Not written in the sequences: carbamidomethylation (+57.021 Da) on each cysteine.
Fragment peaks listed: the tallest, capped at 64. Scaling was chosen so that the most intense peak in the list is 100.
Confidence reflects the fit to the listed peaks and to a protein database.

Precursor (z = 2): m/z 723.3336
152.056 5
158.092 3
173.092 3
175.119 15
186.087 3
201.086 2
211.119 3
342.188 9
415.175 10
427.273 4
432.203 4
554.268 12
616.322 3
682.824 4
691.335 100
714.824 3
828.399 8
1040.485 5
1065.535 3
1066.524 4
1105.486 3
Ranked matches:
1. NARPDM(+15.99)EALPCR (prob. 99%)
Mods: oxidation on M6
Share of listed intensity explained: 85%
Source protein: prephenate dehydratase (SPO3539, Q5LMM4)
Organism: Ruegeria pomeroyi
Stretches of unproven order: N1-A2, P4-D5, M6-E7, A8-L9, P10-C11
Peak annotations:
* 158.092 = a2
* 175.119 = y1
* 186.087 = b2
* 342.188 = b3
* 415.175 = y3-NH3
* 432.203 = y3
* 554.268 = b5
* 616.322 = y5
* 691.335 = precursor-CH4SO²⁺
* 714.824 = precursor-NH3²⁺
* 828.399 = y7-CH4SO
* 1040.485 = y9-CH4SO

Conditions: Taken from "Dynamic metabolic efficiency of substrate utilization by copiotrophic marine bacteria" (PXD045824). Species in the dataset: Alteromonas macleodii and Ruegeria pomeroyi DSS-3. Recorded for this sample: strain: DSS-3; material: cells; medium: acetate. The protein sample was treated with trypsin for digestion. Analysis was carried out on Orbitrap Fusion.